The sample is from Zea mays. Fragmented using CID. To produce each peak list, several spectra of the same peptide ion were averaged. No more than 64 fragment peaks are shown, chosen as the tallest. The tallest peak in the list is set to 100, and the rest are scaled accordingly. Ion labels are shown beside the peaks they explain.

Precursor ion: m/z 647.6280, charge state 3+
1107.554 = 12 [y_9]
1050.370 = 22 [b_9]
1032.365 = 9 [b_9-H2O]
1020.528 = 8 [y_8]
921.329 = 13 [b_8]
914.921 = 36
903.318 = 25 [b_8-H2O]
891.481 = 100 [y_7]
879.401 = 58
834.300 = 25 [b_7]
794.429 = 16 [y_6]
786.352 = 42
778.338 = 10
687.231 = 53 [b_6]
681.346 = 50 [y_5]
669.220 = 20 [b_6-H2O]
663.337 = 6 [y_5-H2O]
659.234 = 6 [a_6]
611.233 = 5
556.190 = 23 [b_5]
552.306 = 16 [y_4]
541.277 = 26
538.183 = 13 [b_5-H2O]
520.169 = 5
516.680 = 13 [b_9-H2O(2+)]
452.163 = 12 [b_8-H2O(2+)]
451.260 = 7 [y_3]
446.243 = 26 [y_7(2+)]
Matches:
1. HDDTSMFSEPIETIYR (99%)
Modifications: none; Molecular formula: C84H125N21O30S; Calculated mass: 1939.8622 Da; Matched intensity: 72%